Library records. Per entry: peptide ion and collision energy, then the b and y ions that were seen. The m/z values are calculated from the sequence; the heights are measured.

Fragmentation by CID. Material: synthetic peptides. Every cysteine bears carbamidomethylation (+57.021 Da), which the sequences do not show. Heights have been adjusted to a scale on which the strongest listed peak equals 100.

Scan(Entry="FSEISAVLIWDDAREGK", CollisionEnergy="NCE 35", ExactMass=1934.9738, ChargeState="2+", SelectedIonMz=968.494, m_z=[333.177, 364.150, 477.234, 488.728, 489.278, 545.270, 560.315, 564.266, 635.304, 651.346, 675.342, 730.381, 734.372, 786.923, 790.369, 802.409, 847.456, 851.444, 866.931, 894.960, 895.441, 960.540, 976.448, 1089.532, 1146.619, 1202.616, 1261.646, 1301.685, 1372.722, 1376.673, 1447.710, 1459.754, 1572.838, 1603.812, 1732.854, 1789.875], y=[2, 5, 9, 2, 9, 11, 51, 5, 10, 4, 66, 23, 27, 16, 60, 10, 30, 16, 5, 11, 17, 29, 85, 87, 23, 100, 9, 38, 27, 8, 2, 30, 2, 11, 10, 6], ion=["y3", "b3", "b4", "y8++", "y4", "y9++", "y5", "b5", "b6", "y11++", "y6", "y13++", "b7", "y14++", "y7", "b14++", "b8", "y15++", "b15++", "y16++", "b16++", "b9", "y8", "y9", "b10", "y10", "b11", "y11", "y12", "b12", "b13", "y13", "y14", "b14", "b15", "b16"])

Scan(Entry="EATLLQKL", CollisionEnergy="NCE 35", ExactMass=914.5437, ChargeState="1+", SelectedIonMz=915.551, m_z=[260.197, 302.135, 388.255, 415.219, 501.340, 528.303, 614.424, 656.361, 715.471, 784.456, 786.508], y=[1, 7, 20, 12, 22, 27, 16, 51, 24, 100, 17], ion=["y2", "b3", "y3", "b4", "y4", "b5", "y5", "b6", "y6", "b7", "y7"])

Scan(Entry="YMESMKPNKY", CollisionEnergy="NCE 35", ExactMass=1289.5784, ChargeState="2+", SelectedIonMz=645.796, m_z=[182.081, 295.111, 310.176, 325.187, 390.707, 424.154, 424.219, 434.191, 434.223, 491.212, 498.745, 511.186, 521.272, 555.260, 564.265, 649.367, 770.321, 780.407, 867.374, 867.439, 981.417, 996.482, 1109.512, 1127.522], y=[1, 56, 16, 1, 6, 27, 27, 9, 9, 4, 54, 19, 68, 44, 100, 1, 12, 22, 77, 77, 17, 91, 8, 6], ion=["y1", "b2", "y2", "y5++", "y6++", "b3", "y3", "b7++", "y7++", "b8++", "y8++", "b4", "y4", "b9++", "y9++", "y5", "b6", "y6", "b7", "y7", "b8", "y8", "b9", "y9"])

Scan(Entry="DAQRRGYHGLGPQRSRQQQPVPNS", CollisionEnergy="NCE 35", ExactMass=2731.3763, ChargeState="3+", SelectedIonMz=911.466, m_z=[314.170, 317.146, 342.680, 416.214, 424.212, 471.231, 492.742, 513.267, 521.252, 527.275, 570.791, 606.305, 627.332, 641.325, 654.831, 684.354, 769.384, 789.908, 796.911, 846.450, 847.417, 874.961, 897.442, 918.478, 943.491, 982.507, 984.476, 1025.022, 1041.497, 1046.536, 1053.533, 1053.544, 1110.566, 1131.584, 1140.576, 1154.581, 1208.626, 1209.634, 1211.603, 1273.663, 1296.677, 1309.182, 1424.735, 1436.714, 1521.788, 1578.810, 1592.815], y=[1, 16, 3, 1, 1, 9, 1, 8, 1, 1, 1, 6, 9, 3, 9, 8, 15, 10, 66, 22, 60, 60, 100, 6, 19, 4, 5, 13, 2, 3, 74, 74, 10, 36, 20, 3, 2, 2, 4, 4, 3, 1, 1, 1, 1, 3, 1], ion=["b5++", "y3", "b6++", "y4", "b7++", "b4", "b8++", "y5", "b9++", "y9++", "y10++", "b11++", "b5", "y6", "b12++", "b6", "y7", "y14++", "b14++", "y15++", "b7", "y16++", "y8", "b16++", "y17++", "b17++", "b8", "y18++", "b9", "b18++", "y19++", "y9", "b19++", "y20++", "y10", "b10", "b21++", "y21++", "b11", "y22++", "y11", "y23++", "y12", "b13", "y13", "y14", "b14"])

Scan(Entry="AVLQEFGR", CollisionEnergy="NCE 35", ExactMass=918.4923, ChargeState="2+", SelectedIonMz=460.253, m_z=[171.113, 175.119, 232.140, 254.629, 284.197, 318.659, 375.201, 379.209, 412.255, 424.735, 508.251, 541.298, 636.310, 688.366, 745.388, 749.394, 848.462], y=[19, 2, 8, 1, 14, 1, 100, 15, 8, 3, 30, 10, 41, 6, 2, 57, 1], ion=["b2", "y1", "y2", "y4++", "b3", "y5++", "y6++", "y3", "b4", "y7++", "y4", "b5", "y5", "b6", "b7", "y6", "y7"])

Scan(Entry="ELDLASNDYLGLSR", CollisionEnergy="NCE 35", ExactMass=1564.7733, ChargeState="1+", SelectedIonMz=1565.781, m_z=[542.282, 545.341, 708.404, 823.431, 858.384, 937.474, 1021.447, 1024.506, 1095.543, 1134.531, 1191.553, 1208.627, 1304.637, 1323.654, 1391.669, 1436.738], y=[1, 2, 62, 3, 1, 2, 1, 4, 4, 1, 7, 100, 1, 8, 1, 11], ion=["b5", "y5", "y6", "y7", "b8", "y8", "b9", "y9", "y10", "b10", "b11", "y11", "b12", "y12", "b13", "y13"])

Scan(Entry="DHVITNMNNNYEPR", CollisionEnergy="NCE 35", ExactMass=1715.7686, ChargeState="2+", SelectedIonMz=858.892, m_z=[253.093, 272.172, 352.162, 401.214, 463.213, 465.246, 519.227, 520.235, 564.278, 566.293, 658.788, 678.321, 680.336, 683.314, 732.849, 792.363, 801.378, 811.377, 906.406, 925.420, 1037.447, 1039.463, 1151.490, 1153.505, 1252.537, 1316.569, 1365.622, 1445.611, 1464.690, 1542.664], y=[15, 21, 51, 13, 1, 18, 1, 1, 7, 11, 2, 10, 7, 3, 2, 14, 41, 28, 29, 7, 21, 6, 42, 9, 100, 14, 62, 38, 26, 1], ion=["b2", "y2", "b3", "y3", "b8++", "b4", "y8++", "b9++", "y4", "b5", "b11++", "y5", "b6", "y11++", "y12++", "y6", "y13++", "b7", "y7", "b8", "y8", "b9", "y9", "b10", "y10", "b11", "y11", "b12", "y12", "b13"])

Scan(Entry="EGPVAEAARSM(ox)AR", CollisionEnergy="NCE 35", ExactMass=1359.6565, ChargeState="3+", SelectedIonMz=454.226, m_z=[175.119, 187.071, 197.099, 240.615, 246.156, 284.124, 318.666, 354.185, 383.193, 389.703, 454.224, 454.230, 480.223, 484.743, 489.743, 539.277, 558.261, 587.803, 616.314, 636.325, 654.309, 707.362, 725.346, 778.399], y=[1, 1, 1, 1, 4, 1, 2, 3, 1, 8, 1, 1, 2, 1, 100, 2, 1, 2, 1, 2, 1, 1, 1, 1], ion=["y1", "b2", "y3++", "y4++", "y2", "b3", "y5++", "y6++", "b4", "y7++", "y8++", "b5", "y4", "b10++", "y9++", "y10++", "b11++", "y11++", "y12++", "y5", "b7", "y6", "b8", "y7"])

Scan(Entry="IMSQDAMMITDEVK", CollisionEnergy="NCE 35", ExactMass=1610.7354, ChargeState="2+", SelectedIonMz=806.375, m_z=[245.132, 246.181, 332.164, 375.224, 418.215, 460.222, 490.251, 519.254, 575.249, 591.298, 640.797, 646.286, 684.313, 704.383, 749.833, 777.327, 835.423, 908.367, 966.463, 1021.452, 1037.501, 1122.499, 1152.527, 1237.526, 1280.586, 1366.569, 1367.618, 1465.637, 1498.659], y=[6, 4, 5, 6, 1, 5, 26, 1, 19, 91, 8, 20, 69, 54, 16, 36, 90, 20, 76, 31, 53, 10, 56, 7, 17, 7, 100, 14, 3], ion=["b2", "y2", "b3", "y3", "y7++", "b4", "y4", "y9++", "b5", "y5", "y11++", "b6", "y12++", "y6", "y13++", "b7", "y7", "b8", "y8", "b9", "y9", "b10", "y10", "b11", "y11", "b12", "y12", "b13", "y13"])

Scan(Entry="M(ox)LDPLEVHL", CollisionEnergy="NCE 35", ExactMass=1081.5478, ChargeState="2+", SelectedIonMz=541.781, m_z=[249.140, 261.127, 269.161, 305.682, 354.208, 368.229, 376.154, 411.721, 473.206, 476.234, 497.272, 586.291, 610.356, 707.409, 715.333, 814.401, 822.436, 935.520, 951.460], y=[1, 44, 8, 1, 4, 19, 51, 3, 2, 17, 11, 4, 2, 100, 12, 6, 62, 3, 1], ion=["y4++", "b2", "y2", "y5++", "y6++", "y3", "b3", "y7++", "b4", "b8++", "y4", "b5", "y5", "y6", "b6", "b7", "y7", "y8", "b8"])